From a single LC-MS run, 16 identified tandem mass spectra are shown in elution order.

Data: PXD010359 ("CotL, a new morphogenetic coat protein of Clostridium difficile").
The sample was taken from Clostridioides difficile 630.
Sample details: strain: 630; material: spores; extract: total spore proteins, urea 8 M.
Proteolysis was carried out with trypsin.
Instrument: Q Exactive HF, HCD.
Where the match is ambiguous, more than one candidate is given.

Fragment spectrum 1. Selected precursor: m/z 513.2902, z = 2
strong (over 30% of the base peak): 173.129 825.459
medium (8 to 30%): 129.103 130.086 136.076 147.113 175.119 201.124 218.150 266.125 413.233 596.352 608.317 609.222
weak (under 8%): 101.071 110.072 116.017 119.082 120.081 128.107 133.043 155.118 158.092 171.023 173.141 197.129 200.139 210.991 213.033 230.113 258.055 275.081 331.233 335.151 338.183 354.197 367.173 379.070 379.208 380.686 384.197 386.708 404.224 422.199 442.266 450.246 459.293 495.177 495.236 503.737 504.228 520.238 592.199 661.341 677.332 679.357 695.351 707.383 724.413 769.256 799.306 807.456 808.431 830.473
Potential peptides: {"TVTQHQLAK": "almost certain, 99%"}
From protein: V-type ATP synthase alpha chain (atpA, Q184E7); Position in protein: 239-247; Order not shown by the fragments: T1-V2
Fragment matches:
- 101.071: imm. Q
- 110.072: imm. H
- 129.103: y1-18
- 130.086: y1-17
- 147.113: y1
- 173.129: a2
- 200.139: y2-18
- 201.124: b2
- 218.150: y2
- 230.113: TQ internal
- 266.125: QH internal
- 331.233: y3
- 354.197: y6-17(2+)
- 367.173: TQH internal
- 379.208: HQL internal
- 404.224: y7-18(2+)
- 413.233: y7(2+)
- 442.266: y4-17
- 450.246: HQLA internal
- 459.293: y4
- 596.352: y5
- 677.332: b6-18
- 695.351: b6
- 707.383: y6-17
- 724.413: y6
- 807.456: y7-18
- 808.431: b7
- 825.459: y7

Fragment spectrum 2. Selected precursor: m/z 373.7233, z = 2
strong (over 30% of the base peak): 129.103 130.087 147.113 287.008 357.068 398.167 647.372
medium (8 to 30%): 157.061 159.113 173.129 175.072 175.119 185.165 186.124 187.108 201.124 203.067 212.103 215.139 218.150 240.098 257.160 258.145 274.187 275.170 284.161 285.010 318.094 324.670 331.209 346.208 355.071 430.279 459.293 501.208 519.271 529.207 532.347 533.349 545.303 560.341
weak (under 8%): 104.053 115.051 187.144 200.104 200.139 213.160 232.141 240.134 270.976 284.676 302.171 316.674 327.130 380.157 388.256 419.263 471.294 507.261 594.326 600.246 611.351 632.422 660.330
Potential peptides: {"VSTLAQK": "almost certain, 99%"}
From protein: Glycine--tRNA ligase beta subunit (glyS, Q182B8); Position in protein: 586-592; Order not shown by the fragments: none
Fragment matches:
- 129.103: y1-18
- 130.087: y1-17
- 147.113: y1
- 159.113: a2
- 187.108: b2
- 257.160: y2-18
- 258.145: y2-17
- 275.170: y2
- 284.161: STL-18 internal
- 302.171: STL internal
- 346.208: y3
- 459.293: y4
- 560.341: y5
- 647.372: y6

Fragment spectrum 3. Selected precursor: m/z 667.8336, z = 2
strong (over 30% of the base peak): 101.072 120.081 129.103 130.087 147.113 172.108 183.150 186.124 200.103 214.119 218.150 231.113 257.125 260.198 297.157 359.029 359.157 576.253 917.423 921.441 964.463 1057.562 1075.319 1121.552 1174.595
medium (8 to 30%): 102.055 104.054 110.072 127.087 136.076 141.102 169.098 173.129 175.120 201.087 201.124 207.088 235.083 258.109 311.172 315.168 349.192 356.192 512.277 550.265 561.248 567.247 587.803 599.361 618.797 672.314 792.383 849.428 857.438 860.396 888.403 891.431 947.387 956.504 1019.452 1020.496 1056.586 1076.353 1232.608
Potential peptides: {"NVTVEEINAAM(+15.99)K": "almost certain, 98%"}
From protein: Glyceraldehyde-3-phosphate dehydrogenase (gapA, Q181T9); Position in protein: 252-263; Order not shown by the fragments: N1-V2, N8-M11
Fragment matches:
- 102.055: imm. E
- 104.054: imm. M
- 129.103: y1-18
- 130.087: y1-17
- 147.113: y1
- 186.124: a2
- 214.119: b2
- 257.125: NAA internal
- 297.157: b3-18
- 315.168: b3
- 550.265: y5
- 672.314: b6
- 792.383: y7
- 857.438: y8-64
- 921.441: y8
- 956.504: y9-64
- 1020.496: y9
- 1121.552: y10

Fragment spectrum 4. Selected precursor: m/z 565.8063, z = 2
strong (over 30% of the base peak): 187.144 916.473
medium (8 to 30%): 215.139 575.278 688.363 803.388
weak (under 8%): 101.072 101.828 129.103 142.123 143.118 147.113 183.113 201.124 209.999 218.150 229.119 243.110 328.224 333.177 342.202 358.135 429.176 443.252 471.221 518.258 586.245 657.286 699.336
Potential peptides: {"TIIDIGGQDAK": "almost certain, 99%"}
From protein: 2-hydroxyisocaproyl-CoA dehydratase activator (hadI, Q5U925); Position in protein: 96-106; Order not shown by the fragments: T1-I2, G7-Q8
Fragment matches:
- 101.072: imm. Q
- 129.103: y1-18
- 147.113: y1
- 187.144: a2
- 201.124: y2-17
- 215.139: b2
- 218.150: y2
- 229.119: ID internal
- 243.110: GGQ internal
- 328.224: b3
- 333.177: y3
- 342.202: IID internal
- 358.135: GGQD internal
- 443.252: b4
- 518.258: y5
- 575.278: y6
- 688.363: y7
- 803.388: y8
- 916.473: y9

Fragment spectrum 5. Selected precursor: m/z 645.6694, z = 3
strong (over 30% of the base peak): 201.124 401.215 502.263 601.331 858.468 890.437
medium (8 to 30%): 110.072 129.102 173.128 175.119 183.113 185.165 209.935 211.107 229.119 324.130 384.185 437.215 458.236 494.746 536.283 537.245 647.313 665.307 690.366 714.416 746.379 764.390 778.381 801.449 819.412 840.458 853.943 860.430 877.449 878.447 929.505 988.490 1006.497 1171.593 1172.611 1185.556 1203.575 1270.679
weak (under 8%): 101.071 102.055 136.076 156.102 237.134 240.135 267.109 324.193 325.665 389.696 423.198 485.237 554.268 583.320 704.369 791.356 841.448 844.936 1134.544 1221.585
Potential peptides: {"EVLGEHVNQAGSLVTPER": "almost certain, 99%"}
From protein: Alanine--tRNA ligase (alaS, Q18BE7); Position in protein: 578-595; Order not shown by the fragments: E1-V2, L3-E5, N8-Q9, P16-E17
Fragment matches:
- 101.071: imm. Q
- 102.055: a1
- 110.072: imm. H
- 175.119: y1
- 201.124: a2
- 211.107: b2-18
- 229.119: b2
- 237.134: HV internal
- 267.109: EH internal
- 324.130: GEH internal
- 324.193: b3-18
- 384.185: y3-17
- 401.215: y3
- 423.198: GEHV internal
- 437.215: LGEH internal
- 485.237: y4-17
- 494.746: b9-18(2+)
- 502.263: y4
- 583.320: y5-18
- 601.331: y5
- 647.313: b6-18
- 704.369: y13(2+)
- 714.416: y6
- 746.379: b7-18
- 764.390: b7
- 801.449: y7
- 840.458: y8-18
- 841.448: y8-17
- 844.936: y16-18(2+)
- 853.943: y16(2+)
- 858.468: y8
- 860.430: b8-18
- 929.505: y9
- 988.490: b9-18
- 1006.497: b9
- 1134.544: b11
- 1203.575: b12-18
- 1221.585: b12
- 1270.679: y12

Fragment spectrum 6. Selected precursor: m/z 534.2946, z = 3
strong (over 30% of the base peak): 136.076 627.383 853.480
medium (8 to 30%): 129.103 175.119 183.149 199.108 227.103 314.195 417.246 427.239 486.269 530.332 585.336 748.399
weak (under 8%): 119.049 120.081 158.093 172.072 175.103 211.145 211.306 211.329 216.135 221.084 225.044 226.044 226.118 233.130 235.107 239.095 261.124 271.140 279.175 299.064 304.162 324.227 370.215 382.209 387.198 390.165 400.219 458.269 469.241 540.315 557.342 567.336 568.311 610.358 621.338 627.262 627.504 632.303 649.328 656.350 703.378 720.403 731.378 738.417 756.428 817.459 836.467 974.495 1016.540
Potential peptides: {"SKGNVVYPEPIIER": "almost certain, 98%"}
From protein: Methionine--tRNA ligase (metG, Q181D9); Position in protein: 302-315; Order not shown by the fragments: S1-K2, G3-N4
Fragment matches:
- 136.076: imm. Y
- 158.093: y1-17
- 172.072: GN internal
- 175.119: y1
- 183.149: PI-28 internal
- 199.108: b2-17
- 211.145: PI internal
- 216.135: b2
- 227.103: PE internal
- 233.130: YP-28 internal
- 261.124: YP internal
- 271.140: GNV internal
- 304.162: y2
- 314.195: y5(2+)
- 324.227: PII internal
- 387.198: b4
- 390.165: YPE internal
- 400.219: y3-17
- 417.246: y3
- 427.239: y7(2+)
- 469.241: b5-17
- 486.269: b5
- 530.332: y4
- 557.342: a6
- 568.311: b6-17
- 585.336: b6
- 610.358: y5-17
- 627.383: y5
- 656.350: y11-17(2+)
- 720.403: a7
- 731.378: b7-17
- 738.417: y6-18
- 748.399: b7
- 756.428: y6
- 853.480: y7
- 974.495: b9
- 1016.540: y8

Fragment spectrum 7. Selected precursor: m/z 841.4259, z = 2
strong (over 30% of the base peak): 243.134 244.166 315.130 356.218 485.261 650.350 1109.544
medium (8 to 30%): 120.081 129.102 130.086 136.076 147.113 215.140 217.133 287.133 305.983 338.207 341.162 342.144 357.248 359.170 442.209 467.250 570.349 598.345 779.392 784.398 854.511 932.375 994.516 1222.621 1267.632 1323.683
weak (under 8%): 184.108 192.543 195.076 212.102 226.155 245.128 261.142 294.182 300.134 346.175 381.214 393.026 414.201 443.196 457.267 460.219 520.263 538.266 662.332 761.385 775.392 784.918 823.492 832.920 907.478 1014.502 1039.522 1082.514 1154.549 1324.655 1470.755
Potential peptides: {"NPFTLDSKEPTASFK": "almost certain, 99%"}
From protein: Pyruvate:ferredoxin oxidoreductase (pfo, Q183B6); Position in protein: 1122-1136; Order not shown by the fragments: P10-A12
Fragment matches:
- 120.081: imm. F
- 129.102: y1-18
- 130.086: y1-17
- 147.113: y1
- 184.108: a2
- 195.076: b2-17
- 212.102: b2
- 215.140: TL internal
- 217.133: PF-28 internal
- 245.128: PF internal
- 294.182: y2
- 341.162: b3-18
- 342.144: b3-17
- 346.175: PFT internal
- 359.170: b3
- 381.214: y3
- 442.209: b4-18
- 443.196: b4-17
- 460.219: b4
- 650.350: y6
- 662.332: y12(2+)
- 761.385: y7-18
- 775.392: y14-18(2+)
- 779.392: y7
- 784.398: y14(2+)
- 832.920: prec-17(2+)
- 907.478: y8
- 994.516: y9
- 1014.502: b9-18
- 1109.544: y10
- 1222.621: y11
- 1323.683: y12
- 1470.755: y13

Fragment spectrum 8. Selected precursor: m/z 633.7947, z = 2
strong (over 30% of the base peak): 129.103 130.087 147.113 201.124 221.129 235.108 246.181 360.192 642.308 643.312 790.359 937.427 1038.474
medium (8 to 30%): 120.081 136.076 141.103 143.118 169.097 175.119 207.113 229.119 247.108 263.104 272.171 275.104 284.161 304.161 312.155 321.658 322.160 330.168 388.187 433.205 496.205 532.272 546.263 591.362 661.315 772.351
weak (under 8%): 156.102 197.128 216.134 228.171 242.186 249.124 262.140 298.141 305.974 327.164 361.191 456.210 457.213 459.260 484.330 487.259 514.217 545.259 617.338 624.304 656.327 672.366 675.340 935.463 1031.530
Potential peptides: {"DITFEEVEER": "almost certain, 99%"}
From protein: Peptidase, M16 family (CD630_26600, Q182Z3); Position in protein: 401-410; Order not shown by the fragments: D1-I2
Fragment matches:
- 120.081: imm. F
- 175.119: y1
- 201.124: a2
- 221.129: TF-28 internal
- 229.119: b2
- 249.124: TF internal
- 304.161: y2
- 312.155: b3-18
- 322.160: y5-18(2+)
- 330.168: b3
- 433.205: y3
- 532.272: y4
- 661.315: y5
- 772.351: y6-18
- 790.359: y6
- 937.427: y7
- 1038.474: y8

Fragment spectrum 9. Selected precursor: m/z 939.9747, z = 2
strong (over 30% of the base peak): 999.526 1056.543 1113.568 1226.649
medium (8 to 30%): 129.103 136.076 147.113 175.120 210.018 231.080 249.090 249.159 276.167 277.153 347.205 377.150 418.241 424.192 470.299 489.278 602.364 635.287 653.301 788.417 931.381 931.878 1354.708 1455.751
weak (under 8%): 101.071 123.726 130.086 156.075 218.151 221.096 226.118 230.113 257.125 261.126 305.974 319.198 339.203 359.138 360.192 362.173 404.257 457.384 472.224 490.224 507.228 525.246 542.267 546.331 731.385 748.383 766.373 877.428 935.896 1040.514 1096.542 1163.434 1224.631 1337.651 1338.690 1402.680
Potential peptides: {"YIM(+15.99)TQLGGPNGELAAATR": "almost certain, 99%"}
From protein: Spore-coat protein, manganese catalase (cotCB, Q189E4); Position in protein: 24-41; Order not shown by the fragments: Y1-I2, P9-N10, G11-E12
Fragment matches:
- 101.071: imm. Q
- 136.076: imm. Y
- 175.120: y1
- 221.096: M(+15.99)T-28 internal
- 230.113: TQ internal
- 231.080: M(+15.99)T-18 internal
- 249.090: M(+15.99)T internal
- 249.159: a2
- 261.126: IM(+15.99) internal
- 276.167: y2
- 277.153: b2
- 347.205: y3
- 359.138: M(+15.99)TQ-18 internal
- 360.192: b3-64
- 362.173: IM(+15.99)T internal
- 377.150: M(+15.99)TQ internal
- 418.241: y4
- 424.192: b3
- 489.278: y5
- 507.228: b4-18
- 525.246: b4
- 602.364: y6
- 635.287: b5-18
- 653.301: b5
- 748.383: b6-18
- 766.373: b6
- 788.417: y8
- 999.526: y10
- 1056.543: y11
- 1096.542: y12-17
- 1113.568: y12
- 1226.649: y13
- 1354.708: y14
- 1455.751: y15

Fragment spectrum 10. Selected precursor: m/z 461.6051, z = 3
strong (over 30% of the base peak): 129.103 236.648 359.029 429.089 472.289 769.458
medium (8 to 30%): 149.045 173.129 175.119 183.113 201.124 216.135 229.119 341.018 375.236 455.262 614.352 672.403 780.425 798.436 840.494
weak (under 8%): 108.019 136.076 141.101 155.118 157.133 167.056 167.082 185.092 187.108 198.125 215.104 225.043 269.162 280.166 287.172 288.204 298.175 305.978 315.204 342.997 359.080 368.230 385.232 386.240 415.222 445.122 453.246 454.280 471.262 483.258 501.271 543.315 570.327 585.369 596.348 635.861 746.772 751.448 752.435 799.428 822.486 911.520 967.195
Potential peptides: {"LDVSKAPSIPSLR": "almost certain, 99%"}
From protein: Coenzyme A disulfide reductase (CoA-disulfide reductase) (CoADR) (CD630_17970, Q187A7); Position in protein: 468-480; Order not shown by the fragments: L1-D2, V3-S4
Fragment matches:
- 167.082: PS-18 internal
- 175.119: y1
- 185.092: PS internal
- 187.108: VS internal
- 198.125: SK-18 internal
- 201.124: a2
- 215.104: DV internal
- 216.135: SK internal
- 229.119: b2
- 236.648: y4(2+)
- 269.162: SKA-18 internal
- 280.166: PSI-18 internal
- 287.172: SKA internal
- 288.204: y2
- 298.175: PSI internal
- 315.204: VSK internal
- 375.236: y3
- 385.232: y7(2+)
- 386.240: VSKA internal
- 415.222: b4
- 454.280: y4-18
- 455.262: y4-17
- 472.289: y4
- 543.315: b5
- 585.369: y5
- 614.352: b6
- 672.403: y6
- 751.448: y7-18
- 752.435: y7-17
- 769.458: y7
- 780.425: b8-18
- 798.436: b8
- 822.486: y8-18
- 840.494: y8
- 911.520: b9

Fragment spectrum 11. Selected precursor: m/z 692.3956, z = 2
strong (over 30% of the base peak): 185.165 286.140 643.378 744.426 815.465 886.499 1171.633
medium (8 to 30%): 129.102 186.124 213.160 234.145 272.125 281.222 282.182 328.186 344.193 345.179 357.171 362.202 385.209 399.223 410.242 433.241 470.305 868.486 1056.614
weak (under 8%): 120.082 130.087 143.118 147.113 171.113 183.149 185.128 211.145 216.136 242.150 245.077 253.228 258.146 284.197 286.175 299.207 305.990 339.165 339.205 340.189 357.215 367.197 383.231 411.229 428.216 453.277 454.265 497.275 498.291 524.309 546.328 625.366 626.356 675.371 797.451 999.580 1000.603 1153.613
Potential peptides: {"LVDGLAATPLAQSK": "almost certain, 99%"}
From protein: Cell wall binding protein cwp2 (cwp2, Q183M5); Position in protein: 356-369; Order not shown by the fragments: L1-V2
Fragment matches:
- 129.102: y1-18
- 130.087: y1-17
- 143.118: GL-28 internal
- 147.113: y1
- 171.113: GL internal
- 183.149: PL-28 internal
- 185.128: LA internal
- 185.165: a2
- 211.145: PL internal
- 213.160: b2
- 216.136: y2-18
- 234.145: y2
- 242.150: GLA internal
- 272.125: VDG internal
- 282.182: PLA internal
- 286.140: DGL internal
- 328.186: b3
- 344.193: y3-18
- 345.179: y3-17
- 357.215: a4
- 362.202: y3
- 367.197: b4-18
- 383.231: ATPL internal
- 385.209: b4
- 410.242: PLAQ internal
- 433.241: y4
- 497.275: PLAQS internal
- 498.291: b5
- 546.328: y5
- 625.366: y6-18
- 626.356: y6-17
- 643.378: y6
- 744.426: y7
- 797.451: y8-18
- 815.465: y8
- 868.486: y9-18
- 886.499: y9
- 999.580: y10
- 1056.614: y11
- 1153.613: y12-18
- 1171.633: y12

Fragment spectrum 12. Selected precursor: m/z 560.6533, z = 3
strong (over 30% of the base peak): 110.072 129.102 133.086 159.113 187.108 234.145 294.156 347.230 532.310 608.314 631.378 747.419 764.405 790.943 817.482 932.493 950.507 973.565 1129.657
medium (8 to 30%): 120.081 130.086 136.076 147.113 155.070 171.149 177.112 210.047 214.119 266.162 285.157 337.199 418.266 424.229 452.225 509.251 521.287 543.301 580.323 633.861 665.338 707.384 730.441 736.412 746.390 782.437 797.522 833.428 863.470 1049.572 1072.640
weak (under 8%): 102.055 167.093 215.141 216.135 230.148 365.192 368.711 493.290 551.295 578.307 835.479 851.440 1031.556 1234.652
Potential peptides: {"VSGGLHGVGVSVVNALSK": "almost certain, 99%"}
From protein: DNA gyrase subunit B (gyrB, Q18C89); Position in protein: 110-127; Order not shown by the fragments: G3-L5
Fragment matches:
- 110.072: imm. H
- 129.102: y1-18
- 130.086: y1-17
- 147.113: y1
- 159.113: a2
- 187.108: b2
- 214.119: VN internal
- 216.135: a3
- 234.145: y2
- 285.157: VNA internal
- 294.156: HGV internal
- 347.230: y3
- 365.192: GGLH internal
- 418.266: y4
- 532.310: y5
- 551.295: b6
- 580.323: a7
- 608.314: b7
- 631.378: y6
- 633.861: y13(2+)
- 707.384: b8
- 730.441: y7
- 736.412: a9
- 746.390: b9-18
- 747.419: y16(2+)
- 764.405: b9
- 782.437: y17-17(2+)
- 790.943: y17(2+)
- 817.482: y8
- 835.479: a10
- 863.470: b10
- 932.493: b11-18
- 950.507: b11
- 973.565: y10
- 1031.556: b12-18
- 1049.572: b12
- 1072.640: y11
- 1129.657: y12

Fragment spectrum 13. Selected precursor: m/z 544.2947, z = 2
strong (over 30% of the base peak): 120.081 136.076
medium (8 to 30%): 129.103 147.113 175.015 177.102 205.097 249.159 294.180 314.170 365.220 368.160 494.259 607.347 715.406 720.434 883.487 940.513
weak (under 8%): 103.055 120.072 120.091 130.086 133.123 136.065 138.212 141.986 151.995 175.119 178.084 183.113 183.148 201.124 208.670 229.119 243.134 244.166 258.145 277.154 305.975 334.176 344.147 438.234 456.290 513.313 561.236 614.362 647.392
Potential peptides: {"FGYLLEAFK": "almost certain, 99%"}
From protein: Aspartate--tRNA ligase (aspS, Q183H4); Position in protein: 520-528; Order not shown by the fragments: none
Fragment matches:
- 120.081: imm. F
- 129.103: y1-18
- 130.086: y1-17
- 136.076: imm. Y
- 147.113: y1
- 177.102: a2
- 205.097: b2
- 243.134: LE internal
- 277.154: y2-17
- 294.180: y2
- 314.170: LEA internal
- 334.176: GYL internal
- 365.220: y3
- 368.160: b3
- 494.259: y4
- 607.347: y5
- 720.434: y6
- 883.487: y7
- 940.513: y8

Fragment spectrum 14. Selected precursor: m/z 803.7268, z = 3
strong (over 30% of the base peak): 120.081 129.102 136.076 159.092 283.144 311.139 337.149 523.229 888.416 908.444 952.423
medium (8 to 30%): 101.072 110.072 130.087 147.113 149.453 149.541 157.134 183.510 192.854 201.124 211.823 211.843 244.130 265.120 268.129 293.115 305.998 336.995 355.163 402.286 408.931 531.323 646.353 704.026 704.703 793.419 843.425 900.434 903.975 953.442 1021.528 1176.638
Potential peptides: {"FYEYGIDKDSGLIDFDEVRK": "highly likely, 90%"}
From protein: Serine hydroxymethyltransferase (glyA, Q183G0); Position in protein: 139-158; Order not shown by the fragments: F1-Y2, E3-Y4, G5-L12, V18-R19
Fragment matches:
- 120.081: imm. F
- 129.102: y1-18
- 130.087: y1-17
- 136.076: imm. Y
- 147.113: y1
- 244.130: DK internal
- 265.120: YE-28 internal
- 283.144: a2
- 293.115: YE internal
- 311.139: b2
- 402.286: y3
- 531.323: y4
- 646.353: y5
- 793.419: y6
- 903.975: y16(2+)
- 908.444: y7
- 1021.528: y8

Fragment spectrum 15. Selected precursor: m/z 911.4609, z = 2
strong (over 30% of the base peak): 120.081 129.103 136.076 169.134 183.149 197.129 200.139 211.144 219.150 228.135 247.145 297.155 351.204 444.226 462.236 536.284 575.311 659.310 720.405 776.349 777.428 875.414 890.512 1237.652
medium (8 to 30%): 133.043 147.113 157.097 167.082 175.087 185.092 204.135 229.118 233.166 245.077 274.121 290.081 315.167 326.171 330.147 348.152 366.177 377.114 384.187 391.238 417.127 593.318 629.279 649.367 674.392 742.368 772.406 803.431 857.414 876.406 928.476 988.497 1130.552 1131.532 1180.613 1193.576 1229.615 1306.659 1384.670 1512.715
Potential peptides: {"LPVENAEDFTIWM(+15.99)LK": "highly likely, 90%"}
From protein: Aminotransferase (aspB, Q18BK6); Position in protein: 326-340; Order not shown by the fragments: L1-P2, E4-I11, W12-L14
Fragment matches:
- 120.081: imm. F
- 129.103: y1-18
- 147.113: y1
- 183.149: a2
- 211.144: b2
- 536.284: b5-17
- 593.318: y4
- 1229.615: b11
- 1512.715: y12

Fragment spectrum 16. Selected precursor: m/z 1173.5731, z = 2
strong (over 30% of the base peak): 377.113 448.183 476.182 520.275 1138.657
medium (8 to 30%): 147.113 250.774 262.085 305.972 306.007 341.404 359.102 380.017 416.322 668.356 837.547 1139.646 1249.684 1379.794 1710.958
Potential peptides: {"C(+57.02)TDVC(+57.02)PSFLQPLFISAYSLK": "highly likely, 90%"}
From protein: Ion-translocating oxidoreductase complex subunit C (rnfC, Q18AZ5); Position in protein: 374-393; Order not shown by the fragments: C1-T2, P6-F8, L9-Q10, P11-I14, S15-L19
Fragment matches:
- 147.113: y1
- 262.085: b2
- 359.102: b3-18
- 377.113: b3
- 448.183: a4
- 476.182: b4
- 668.356: y6
- 1138.657: y10
- 1249.684: y11-17
- 1379.794: y12
- 1710.958: y15